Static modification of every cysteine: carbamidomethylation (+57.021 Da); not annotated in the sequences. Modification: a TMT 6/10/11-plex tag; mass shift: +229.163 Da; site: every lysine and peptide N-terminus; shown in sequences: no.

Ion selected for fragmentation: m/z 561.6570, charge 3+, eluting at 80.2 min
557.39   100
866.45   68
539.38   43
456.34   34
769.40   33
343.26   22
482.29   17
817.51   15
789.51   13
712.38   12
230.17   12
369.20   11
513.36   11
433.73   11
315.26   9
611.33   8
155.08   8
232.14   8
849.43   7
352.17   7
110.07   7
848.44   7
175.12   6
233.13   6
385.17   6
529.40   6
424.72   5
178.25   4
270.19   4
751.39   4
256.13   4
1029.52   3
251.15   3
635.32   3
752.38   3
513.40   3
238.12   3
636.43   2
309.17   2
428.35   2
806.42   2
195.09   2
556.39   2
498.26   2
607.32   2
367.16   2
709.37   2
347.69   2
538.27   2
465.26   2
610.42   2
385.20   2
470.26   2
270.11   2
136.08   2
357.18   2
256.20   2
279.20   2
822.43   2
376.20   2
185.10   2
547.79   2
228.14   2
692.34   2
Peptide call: ILTPYPGTELHGR
Confidence in the match: 99%
Mods: only the fixed ones
Precursor mass error: +8.1 ppm
Source protein: Radical SAM domain protein (Dhaf_0021, B8FXY5)
Protein positions: 332-344
Taxon: Desulfitobacterium hafniense
Precursor neutral mass: 1681.949 Da
Termini: one end was not made by the enzyme
Order not shown by the fragments: none
Peak labels: 110.07 = immonium H, 136.08 = immonium Y, 155.08 = internal PG, 175.12 = y1, 185.10 = y3(2+), 195.09 = internal HG, 230.17 = whole tag, 232.14 = y2, 238.12 = internal PGT-H2O, 251.15 = internal LH, 256.13 = internal PGT, 315.26 = a1, 343.26 = b1, 347.69 = y6-H2O(2+), 352.17 = y3-NH3, 369.20 = y3, 376.20 = y7-H2O(2+), 385.17 = internal PGTE, 385.20 = y7(2+), 424.72 = y8-H2O(2+), 428.35 = a2, 433.73 = y8(2+), 456.34 = b2, 465.26 = y4-NH3, 482.29 = y4, 498.26 = internal PGTEL, 529.40 = a3, 539.38 = b3-H2O, 557.39 = b3, 611.33 = y5, 635.32 = internal PGTELH, 636.43 = b4-H2O, 712.38 = y6, 751.39 = y7-H2O, 752.38 = y7-NH3, 769.40 = y7, 789.51 = a5, 817.51 = b5, 848.44 = y8-H2O, 849.43 = y8-NH3, 866.45 = y8, 1029.52 = y9

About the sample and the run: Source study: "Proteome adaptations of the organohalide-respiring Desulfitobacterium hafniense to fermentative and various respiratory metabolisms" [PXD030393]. The sample derives from Desulfitobacterium hafniense DCB-2. Conditions of this sample: strain: DCB-2; material: cells; extract: OFF-Gel peptide fraction; fraction: 10. The protease here was trypsin. Run on Orbitrap Fusion Lumos, fragmented with HCD.